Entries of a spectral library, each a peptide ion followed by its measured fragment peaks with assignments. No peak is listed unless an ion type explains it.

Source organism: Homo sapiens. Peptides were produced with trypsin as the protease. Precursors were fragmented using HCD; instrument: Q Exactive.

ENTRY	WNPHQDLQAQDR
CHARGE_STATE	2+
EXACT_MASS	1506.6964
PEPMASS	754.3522
# Mass;int;annotation
110.071;0.746;immonium H
112.087;0.066;immonium R-NH3
158.092;0.108;y1-NH3
159.091;0.464;immonium W
175.118;0.664;y1
207.124;0.202;internal-PH-CO
235.118;0.603;internal-PH
266.126;0.085;internal-HQ
284.102;0.260;b2-NH3
301.126;0.153;b2
357.178;0.065;y6-NH3++
363.176;0.064;internal-PHQ
381.152;0.126;b3-NH3
428.214;0.201;internal-DLQA
489.239;0.149;y4
555.767;0.378;y9++
595.289;0.062;y10-H2O++
595.786;0.068;y10-H2O++ iso1
596.291;0.068;y10-H2O++ iso2
604.292;1.000;y10++
617.301;0.116;y5
667.293;0.100;b11++
730.382;0.352;y6
745.839;0.294;prec-NH3++
845.408;0.383;y7
956.443;0.125;y8-NH3
973.467;0.618;y8
1110.526;0.167;y9
1207.578;0.306;y10
Confidence: 99%

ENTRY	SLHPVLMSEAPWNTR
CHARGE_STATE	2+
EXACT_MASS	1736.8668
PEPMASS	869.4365
# Mass;int;annotation
110.071;1.000;immonium H
112.086;0.016;immonium R-NH3
158.092;0.015;y1-NH3
159.091;0.016;immonium W
169.133;0.116;internal-PV-CO
173.128;0.042;a2
175.118;0.058;y1
197.128;0.112;internal-PV
235.118;0.071;internal-HP
251.149;0.012;internal-LH
256.144;0.029;internal-PW-CO
276.166;0.017;y2
284.137;0.036;internal-PW
288.118;0.012;internal-SEA
310.213;0.057;internal-PVL
320.170;0.216;b3-H2O
334.185;0.012;internal-HPV
338.181;0.334;b3
373.180;0.020;y3-NH3
398.180;0.028;internal-PWN
435.232;0.011;b4
506.309;0.011;a5
534.301;0.029;b5
647.387;0.023;b6
656.312;0.038;y5-NH3
673.338;0.075;y5
700.848;0.013;y12++
701.351;0.015;y12++ iso1
727.356;0.011;y6-NH3
744.375;0.091;y6
760.375;0.057;y13-H2O++
769.380;0.050;y13++
778.426;0.016;b7
873.414;0.026;y7
960.450;0.074;y8
1065.539;0.017;b10
1091.489;0.087;y9
1204.574;0.086;y10
1303.641;0.043;y11
1400.696;0.409;y12
Confidence: 99%